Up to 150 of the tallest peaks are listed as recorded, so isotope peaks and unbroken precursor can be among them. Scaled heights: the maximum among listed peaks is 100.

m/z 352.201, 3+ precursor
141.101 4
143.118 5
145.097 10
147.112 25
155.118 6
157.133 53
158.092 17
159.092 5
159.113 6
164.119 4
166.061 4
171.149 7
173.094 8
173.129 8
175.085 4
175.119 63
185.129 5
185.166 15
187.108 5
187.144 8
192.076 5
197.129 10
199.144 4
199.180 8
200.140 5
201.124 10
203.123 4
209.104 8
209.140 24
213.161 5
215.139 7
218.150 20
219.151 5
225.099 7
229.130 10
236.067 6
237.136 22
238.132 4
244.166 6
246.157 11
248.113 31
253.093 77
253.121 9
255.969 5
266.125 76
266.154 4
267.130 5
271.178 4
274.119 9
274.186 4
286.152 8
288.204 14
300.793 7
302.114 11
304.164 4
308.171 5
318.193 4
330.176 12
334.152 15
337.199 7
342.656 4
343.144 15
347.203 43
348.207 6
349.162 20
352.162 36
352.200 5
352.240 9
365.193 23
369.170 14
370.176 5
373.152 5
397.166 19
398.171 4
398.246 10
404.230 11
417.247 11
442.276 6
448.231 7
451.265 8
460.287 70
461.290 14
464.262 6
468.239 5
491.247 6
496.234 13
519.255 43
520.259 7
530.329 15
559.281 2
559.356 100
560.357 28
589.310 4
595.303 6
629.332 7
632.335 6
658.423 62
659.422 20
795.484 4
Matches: {"MGAHVVLTAR": "90%"}
Mods: none
Molecular formula: C45H79N15O12S
Theoretical neutral mass: 1053.5753 Da
Neutral mass: 1053.581 Da
Residues the ladder does not order: M1-A3
Ions assigned: y5+ = 559.356 | int. GAH = 266.125 | y4+ = 460.287 | y1+ = 175.119 | y6+ = 658.423 | y3+ = 347.203 | y5+ M+1 = 560.357 | int. GAHV = 365.193 | y6+ M+1 = 659.422 | b4+ = 397.166 | y1-NH3+ = 158.092 | y4+ M+1 = 461.290 | a4+ = 369.170 | b5+ = 496.234 | y3-NH3+ = 330.176 | y2+ = 246.157 | y7++ = 398.246 | y2-NH3+ = 229.130 | y3+ M+1 = 348.207 | y4-H2O+ = 442.276 | b6+ = 595.303 | a5+ = 468.239 | a4+ M+1 = 370.176 | int. GAH M+1 = 267.130 | precursor+++ = 352.200 | int. AHV = 308.171 | y5-H2O++ = 271.178 | b4+ M+1 = 398.171 | y7+ = 795.484

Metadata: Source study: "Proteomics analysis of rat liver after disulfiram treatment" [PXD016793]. The material is from Rattus norvegicus. The study asks how long-term dietary disulfiram changes the liver proteome in relation to its anti-obesity effects. Male Sprague-Dawley rats were fed standard diet alone or supplemented with a low or high dose of disulfiram for 12 weeks (8 per group). Livers were analysed by label-free proteomics. The sample: strain: Sprague-Dawley; material: liver; treatment: disulfiram; dose: 100 mg/kg body weight; medium: standard diet; time: 12 weeks. For digestion, trypsin was used. The instrument was Q Exactive, and the fragmentation method was HCD.